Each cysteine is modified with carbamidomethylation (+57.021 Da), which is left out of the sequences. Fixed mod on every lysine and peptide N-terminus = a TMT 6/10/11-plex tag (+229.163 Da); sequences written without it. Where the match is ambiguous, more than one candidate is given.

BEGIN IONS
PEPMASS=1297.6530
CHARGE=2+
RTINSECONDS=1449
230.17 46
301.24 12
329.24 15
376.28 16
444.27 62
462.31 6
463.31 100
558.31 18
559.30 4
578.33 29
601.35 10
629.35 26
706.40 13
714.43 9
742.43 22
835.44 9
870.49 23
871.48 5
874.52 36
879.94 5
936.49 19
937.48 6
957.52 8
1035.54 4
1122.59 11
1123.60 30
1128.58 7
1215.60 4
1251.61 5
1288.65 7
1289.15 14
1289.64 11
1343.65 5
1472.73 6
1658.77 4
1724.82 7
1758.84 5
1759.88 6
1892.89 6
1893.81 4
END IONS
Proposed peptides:
1) VDNALQSGNSQESVTEQDSK (confident)
Molecular formula: C100[13C]8H178N28[15N]2O43; Precursor error: +1.6 ppm; Explained intensity: 79%; Cleavages seen: 16 of 19
Matched peaks: y1+ 376.28, y2+ 463.31, y3+ 578.33, y4+ 706.40, y5+ 835.44, y6+ 936.49, y7+ 1035.54, y8+ 1122.59, y14+ 1724.82, b1+ 329.24, b2+ 444.27, b3+ 558.31, b4+ 629.35, b5+ 742.43, b6+ 870.49, b7+ 957.52, b9+ 1128.58, b12+ 1472.73, b15+ 1759.88, a1+ 301.24, a4+ 601.35, a5+ 714.43, parent-H2O++ 1288.65, parent-NH3++ 1289.15, whole tag 230.17

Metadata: Species of origin: Homo sapiens. Sample conditions: run type: fraction series; material: synovial tissue; mixed groups: rheumatoid arthritis pools and osteoarthritis pools; extract: high pH reversed-phase peptide fraction. The proteins had been digested by trypsin. The measurements used Q Exactive as the mass spectrometer and HCD for fragmentation.